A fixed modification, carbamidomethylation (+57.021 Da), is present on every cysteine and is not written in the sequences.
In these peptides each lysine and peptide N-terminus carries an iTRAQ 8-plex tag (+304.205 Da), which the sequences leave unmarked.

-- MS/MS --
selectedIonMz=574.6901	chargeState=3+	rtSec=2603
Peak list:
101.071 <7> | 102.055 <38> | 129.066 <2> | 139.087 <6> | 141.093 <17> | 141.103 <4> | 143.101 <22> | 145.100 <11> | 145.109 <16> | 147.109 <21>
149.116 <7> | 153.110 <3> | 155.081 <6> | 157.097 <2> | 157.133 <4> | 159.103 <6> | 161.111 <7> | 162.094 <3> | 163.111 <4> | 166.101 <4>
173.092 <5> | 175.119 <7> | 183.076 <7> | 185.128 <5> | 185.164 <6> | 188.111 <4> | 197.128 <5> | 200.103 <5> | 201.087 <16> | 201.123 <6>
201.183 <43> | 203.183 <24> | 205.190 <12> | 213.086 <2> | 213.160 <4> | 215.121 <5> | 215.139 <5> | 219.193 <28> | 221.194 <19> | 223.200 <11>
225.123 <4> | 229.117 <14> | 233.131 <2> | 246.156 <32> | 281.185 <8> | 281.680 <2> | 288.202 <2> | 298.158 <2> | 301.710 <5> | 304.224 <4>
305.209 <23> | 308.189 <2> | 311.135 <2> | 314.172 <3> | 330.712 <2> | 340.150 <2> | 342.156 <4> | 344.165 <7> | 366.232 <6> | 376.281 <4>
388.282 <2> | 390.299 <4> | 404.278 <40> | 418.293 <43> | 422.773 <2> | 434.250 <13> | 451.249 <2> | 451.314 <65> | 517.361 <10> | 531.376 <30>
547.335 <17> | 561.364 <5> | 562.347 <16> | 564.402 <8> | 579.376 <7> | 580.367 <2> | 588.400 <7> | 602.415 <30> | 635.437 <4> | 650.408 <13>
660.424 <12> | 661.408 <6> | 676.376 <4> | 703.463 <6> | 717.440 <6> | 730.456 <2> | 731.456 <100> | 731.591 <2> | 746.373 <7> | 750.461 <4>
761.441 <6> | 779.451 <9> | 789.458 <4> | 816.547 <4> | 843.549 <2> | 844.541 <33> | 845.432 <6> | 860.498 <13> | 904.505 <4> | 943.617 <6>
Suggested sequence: LLAELVEAQK - confident, 99%
Mods: only the fixed ones
Chemical formula: C64[13C]14H136N18[15N]2O22
Calculated mass: 1721.0548 Da
Backbone bonds with an ion: 9 of 9
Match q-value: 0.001
Ions assigned:
731.456 b4
451.314 y1
418.293 b1
102.055 E immonium
844.541 b5
602.415 b3
531.376 b2
305.209 intact tag
562.347 y2-NH3
650.408 y3
860.498 y5-H2O
779.451 y4
101.071 Q immonium
579.376 y2
943.617 b6
703.463 a4
761.441 y4-H2O
561.364 y2-H2O
816.547 a5
390.299 a1
314.172 internal LAE
281.680 y2-NH3²⁺

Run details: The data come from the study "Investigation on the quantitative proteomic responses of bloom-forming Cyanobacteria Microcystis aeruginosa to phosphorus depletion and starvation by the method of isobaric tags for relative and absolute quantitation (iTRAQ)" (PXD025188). The biological material was derived from Microcystis aeruginosa. Recorded for this sample: strain: FACHB-905; material: cells; medium: BG-11 with varied phosphorus; time: 7 days; mixed conditions: phosphorus 5.4 mg/L (2 replicates), 0.054 mg/L (3 replicates), 0 mg/L (3 replicates); fraction: SCX fraction 6. Cleavage enzyme: trypsin. The measurements used Q Exactive HF as the mass spectrometer and HCD for fragmentation.